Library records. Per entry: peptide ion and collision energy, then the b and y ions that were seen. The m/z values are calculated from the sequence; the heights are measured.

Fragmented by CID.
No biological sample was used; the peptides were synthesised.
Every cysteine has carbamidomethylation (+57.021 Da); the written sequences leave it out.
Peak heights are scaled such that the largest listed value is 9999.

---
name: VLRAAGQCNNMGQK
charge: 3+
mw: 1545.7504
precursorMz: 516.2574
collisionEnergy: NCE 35
mz: [1272.5936,1084.5316,1036.4299,979.4084,970.4887,856.4458,851.3499,724.3483,700.8297,696.4152,691.3192,667.8063,636.8004,608.2897,589.7557,577.2762,568.3566,554.2371,542.7695,511.3351,490.2079,485.7480,463.2333,440.2980,428.7265,426.1786,369.2609,348.7112,346.1632,332.1928,289.1418,275.1714,256.1712,232.1203,213.1598,185.1341,147.1128]
intensity: [27,56,106,107,90,1572,4592,4853,9999,3994,7680,4143,2666,5209,787,3396,1628,1130,3296,1760,2317,4177,4460,1604,5019,5580,1601,3525,836,3471,371,654,339,187,994,1001,268]
assignment: ["b12+","b10+","y9+","y8+","b9+","b8+","y7+","y13++","b13++","b7+","y6+","y12++","b12++","b11++","y11++","y5+","b6+","y10++","b10++","b5+","y8++","b9++","y4+","b4+","b8++","y7++","b3+","b7++","y6++","y3+","y5++","y2+","b5++","y4++","b2+","b3++","y1+"]

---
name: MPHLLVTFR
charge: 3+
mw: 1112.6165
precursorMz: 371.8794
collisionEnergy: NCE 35
mz: [792.4437,748.4716,691.3960,635.3875,592.3276,522.3035,479.2435,470.2597,443.2689,423.2350,396.7255,366.1594,346.2016,322.1874,318.1974,296.6674,261.6554,240.1254,229.1005,212.1212,183.5834,175.1190,161.5973]
intensity: [42,581,638,478,2490,6435,2300,93,947,9999,319,4921,2868,2448,709,4379,1816,278,190,1935,191,760,82]
assignment: ["b7+","y6+","b6+","y5+","b5+","y4+","b4+","b8++","y7++","y3+","b7++","b3+","b6++","y2+","y5++","b5++","y4++","b4++","b2+","y3++","b3++","y1+","y2++"]

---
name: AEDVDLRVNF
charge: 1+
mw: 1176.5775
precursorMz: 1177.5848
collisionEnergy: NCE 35
mz: [1106.5476,1012.5058,977.5051,898.4629,862.4781,799.3945,763.4097,648.3828,643.2933,535.2987,530.2093,415.1823,379.1976]
intensity: [33,1589,1891,224,2849,670,227,9999,92,209,86,15,33]
assignment: ["y9+","b9+","y8+","b8+","y7+","b7+","y6+","y5+","b6+","y4+","b5+","b4+","y3+"]

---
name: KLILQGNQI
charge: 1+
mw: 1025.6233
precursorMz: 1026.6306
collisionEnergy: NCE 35
mz: [898.5356,895.5359,785.4516,767.4774,672.3675,653.4344,596.4130,559.2834,468.3544,431.2249,374.2034,355.2704]
intensity: [1191,9999,1390,3964,3982,1770,3396,2278,1055,211,95,548]
assignment: ["y8+","b8+","y7+","b7+","y6+","b6+","b5+","y5+","b4+","y4+","y3+","b3+"]

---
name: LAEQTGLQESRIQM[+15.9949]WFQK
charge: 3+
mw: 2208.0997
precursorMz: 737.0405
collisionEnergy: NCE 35
mz: [1609.8156,1496.7314,1368.6729,1326.7012,1239.6302,1213.6172,1057.5160,1032.0044,996.4971,970.4840,967.9751,894.4409,883.4131,841.4414,805.4114,755.3545,748.8694,727.8835,713.3828,684.8401,663.8542,620.3188,608.3191,607.3122,600.2988,576.8028,543.2773,442.2296,442.2102,422.2398,378.1809,314.1711,275.1714,211.6235]
intensity: [4,13,26,138,123,171,230,680,1371,674,382,488,1217,525,4052,867,9999,3288,840,6899,6132,5351,839,1033,383,957,2158,1378,1378,344,60,1144,265,6]
assignment: ["y12+","y11+","y10+","b12+","y9+","b11+","b10+","b17++","y7+","b9+","b16++","b15++","y6+","b8+","y12++","y5+","y11++","b13++","b7+","y10++","b12++","y9++","y4+","b11++","b6+","y8++","b5+","b4+","y6++","y3+","y5++","b3+","y2+","y3++"]